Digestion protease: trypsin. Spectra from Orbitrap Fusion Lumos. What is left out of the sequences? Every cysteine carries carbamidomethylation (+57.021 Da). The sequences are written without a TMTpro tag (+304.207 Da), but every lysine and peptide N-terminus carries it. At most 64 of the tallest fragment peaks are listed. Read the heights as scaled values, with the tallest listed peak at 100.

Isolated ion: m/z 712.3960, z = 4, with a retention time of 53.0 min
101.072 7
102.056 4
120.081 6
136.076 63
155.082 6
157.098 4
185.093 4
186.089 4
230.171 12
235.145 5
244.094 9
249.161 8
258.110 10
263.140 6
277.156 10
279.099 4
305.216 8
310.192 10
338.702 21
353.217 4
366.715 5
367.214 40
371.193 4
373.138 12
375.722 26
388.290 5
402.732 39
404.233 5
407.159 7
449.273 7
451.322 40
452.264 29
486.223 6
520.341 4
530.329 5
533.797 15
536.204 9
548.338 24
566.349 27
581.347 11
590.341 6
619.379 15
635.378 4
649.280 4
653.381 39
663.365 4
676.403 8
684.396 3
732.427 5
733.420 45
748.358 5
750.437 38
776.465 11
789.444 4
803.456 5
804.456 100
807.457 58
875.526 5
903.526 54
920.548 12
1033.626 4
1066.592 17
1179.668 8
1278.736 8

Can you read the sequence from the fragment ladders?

For precursor m/z 712.3960 and charge 4+: neutral mass 2845.555 Da.

For the y series, read from the C-terminus and start from water plus a proton (19.018):
y1 451.322: +432.304 = K(+304.21)
y2 566.349: +115.027 = D
y3 653.381: +87.032 = S
y4 750.437: +97.056 = P
y5 807.457: +57.020 = G
y6 920.548: +113.091 = L/I
y7 1033.626: +113.078 = L/I
MH+ - last y ion: 1812.94 = an unread stretch

b series | from N-terminus | start H+ (1.007):
b2 449.273: +448.266 = a gap that could be G + S, after taking off the terminal +304.21
b3 548.338: +99.065 = V
b4 619.379: +71.041 = A
b5 676.403: +57.024 = G
b6 733.420: +57.017 = G
b7 804.456: +71.036 = A
b8 903.526: +99.070 = V
b9 1066.592: +163.066 = Y
b10 1179.668: +113.076 = L/I
b11 1278.736: +99.068 = V

b 1278.736 plus y 1033.626 differs from the neutral mass plus two protons by 535.21 = an unread stretch

Combined: [448.266 Da]VAGGAVYLV[535.21 Da]LLGPSDK. These steps give only the mass of each gap. L = Leu or Ile.

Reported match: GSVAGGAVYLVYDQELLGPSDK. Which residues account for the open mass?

448.266: (+304.21)-GS, 448.261 by calculation
535.21: YDQE, 535.191 by calculation
Peptide mass: 2845.536 Da (calculated).

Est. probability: 0.99
Ion assignments: 101.072 imm Q; 102.056 imm E; 136.076 imm Y; 155.082 int GP; 157.098 int PS-CO; 185.093 int PS; 186.089 int AGG; 235.145 int VY-CO; 244.094 int DQ; 249.161 int YL-CO; 258.110 int QE; 263.140 int VY; 277.156 int YL; 279.099 int YD; 305.216 whole tag; 366.715 y4-H2O++; 371.193 int QEL; 373.138 int DQE; 375.722 y4++; 404.233 y5++; 407.159 int YDQ; 449.273 b2; 451.322 y1; 452.264 y6-NH3++; 486.223 int DQEL; 520.341 a3; 530.329 b3-H2O; 536.204 int YDQE; 548.338 b3; 566.349 y2; 619.379 b4; 653.381 y3; 676.403 b5; 732.427 y4-H2O; 733.420 b6; 750.437 y4; 776.465 a7; 789.444 y5-H2O; 804.456 b7; 807.457 y5; 875.526 a8; 903.526 b8; 920.548 y6; 1033.626 y7; 1066.592 b9; 1179.668 b10; 1278.736 b11